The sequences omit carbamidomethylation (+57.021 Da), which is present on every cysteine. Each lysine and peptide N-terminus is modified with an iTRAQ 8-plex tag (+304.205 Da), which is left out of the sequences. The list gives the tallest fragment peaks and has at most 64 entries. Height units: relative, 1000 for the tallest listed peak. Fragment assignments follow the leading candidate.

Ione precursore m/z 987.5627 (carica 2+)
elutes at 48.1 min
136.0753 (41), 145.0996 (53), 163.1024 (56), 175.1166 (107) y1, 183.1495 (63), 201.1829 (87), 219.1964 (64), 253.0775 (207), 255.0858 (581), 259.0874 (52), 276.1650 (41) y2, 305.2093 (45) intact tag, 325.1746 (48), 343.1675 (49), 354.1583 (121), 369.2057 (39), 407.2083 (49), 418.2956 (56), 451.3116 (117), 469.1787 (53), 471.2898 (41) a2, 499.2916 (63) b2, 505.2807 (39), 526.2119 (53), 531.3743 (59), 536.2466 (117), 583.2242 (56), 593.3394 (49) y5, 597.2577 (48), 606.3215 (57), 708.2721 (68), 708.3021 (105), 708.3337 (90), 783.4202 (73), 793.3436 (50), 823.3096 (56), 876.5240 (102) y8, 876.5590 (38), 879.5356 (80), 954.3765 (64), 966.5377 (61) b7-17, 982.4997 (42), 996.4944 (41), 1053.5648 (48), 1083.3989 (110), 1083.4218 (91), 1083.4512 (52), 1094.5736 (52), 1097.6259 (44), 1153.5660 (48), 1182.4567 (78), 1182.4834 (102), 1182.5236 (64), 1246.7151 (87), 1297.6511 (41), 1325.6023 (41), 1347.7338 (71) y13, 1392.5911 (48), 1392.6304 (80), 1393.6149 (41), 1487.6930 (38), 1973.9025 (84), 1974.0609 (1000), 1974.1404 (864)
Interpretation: GHQGVSLDALVGIFTR (fairly confident)
Mass error: +5.4 ppm; Explained intensity: 9%; Cleavages seen: 6 of 15; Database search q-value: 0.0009; Protein: Mce/MlaD domain-containing protein (Ahy_A07g031539, A0A445C4C4); Position in protein: 245-260; Measured neutral mass: 1973.111 Da; Residues whose order the peaks leave open: G1-H2, G4-D8, A9-V11, G12-F14

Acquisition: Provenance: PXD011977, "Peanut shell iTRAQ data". The sample was sourced from Arachis hypogaea. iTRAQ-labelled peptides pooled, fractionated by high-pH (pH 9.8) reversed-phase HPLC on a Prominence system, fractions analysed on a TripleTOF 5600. Conditions of this sample: run type: fraction series; material: shell; extract: high-pH reversed-phase peptide fraction; itraq channels: mixed treatment conditions. Enzymatic digestion was performed using trypsin. The instrument was TripleTOF 5600.